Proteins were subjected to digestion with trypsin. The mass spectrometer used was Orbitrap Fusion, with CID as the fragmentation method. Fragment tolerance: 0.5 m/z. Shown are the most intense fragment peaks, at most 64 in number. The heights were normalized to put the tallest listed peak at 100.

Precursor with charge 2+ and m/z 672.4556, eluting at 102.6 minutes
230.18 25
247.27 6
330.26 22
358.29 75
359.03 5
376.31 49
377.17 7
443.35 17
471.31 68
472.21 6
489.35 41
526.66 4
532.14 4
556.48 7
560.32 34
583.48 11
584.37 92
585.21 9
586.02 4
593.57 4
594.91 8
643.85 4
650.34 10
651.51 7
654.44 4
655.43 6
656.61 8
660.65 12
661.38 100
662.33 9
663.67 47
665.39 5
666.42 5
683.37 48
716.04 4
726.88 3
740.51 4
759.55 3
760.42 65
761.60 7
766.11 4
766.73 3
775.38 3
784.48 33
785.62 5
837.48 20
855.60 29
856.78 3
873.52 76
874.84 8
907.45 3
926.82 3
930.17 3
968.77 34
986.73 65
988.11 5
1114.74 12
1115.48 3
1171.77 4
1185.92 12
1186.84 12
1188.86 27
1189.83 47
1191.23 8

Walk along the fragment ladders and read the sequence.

The precursor ion (m/z 672.4556, charge 2+) has a neutral mass of 1342.897 Da.

The y series is read from the C-terminus and starts from water plus a proton (19.018):
y1 376.31: +357.29 = K(+229.16)
y2 489.35: +113.04 = L/I
y3 560.32: +70.97 = A
y4 661.38: +101.06 = T
y5 760.42: +99.04 = V
y6 873.52: +113.10 = L/I
y7 986.73: +113.21 = L/I
Interval from the last y ion to the full peptide (MH+): 357.17 = Q with the terminal +229.16

b-ion series, N-terminus onward, starting at 1.007 (a proton):
b1 358.29: +357.28 = Q with the terminal +229.16
b2 471.31: +113.02 = L/I
b3 584.37: +113.06 = L/I
b4 683.37: +99.00 = V
b5 784.48: +101.11 = T
b6 855.60: +71.12 = A
b7 968.77: +113.17 = L/I
(MH+ - H2O) less the final b ion: 357.12 = K(+229.16)

The peptide matched here is [TMT6plex]-QILVTAIK[TMT6plex]; its mass is calculated as 1342.895 Da. Note that the steps do not separate L from I.

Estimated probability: 0.99
Marked peaks: y4 at 661.38 | b3 at 584.37 | y6 at 873.52 | b1 at 358.29 | b2 at 471.31 | y5 at 760.42 | y7 at 986.73 | y1 at 376.31 | b4 at 683.37 | prec-H2O++ at 663.67 | y2 at 489.35 | y3 at 560.32 | b7 at 968.77 | b5 at 784.48 | b6 at 855.60 | a1 at 330.26 | b6-H2O at 837.48 | a2 at 443.35 | y4 M+1 at 662.33 | b3 M+1 at 585.21 | y5 M+1 at 761.60 | a3 at 556.48 | y1 M+1 at 377.17 | b2 M+1 at 472.21 | a4 at 655.43 | b4-H2O at 665.39 | b5 M+1 at 785.62 | b6 M+1 at 856.78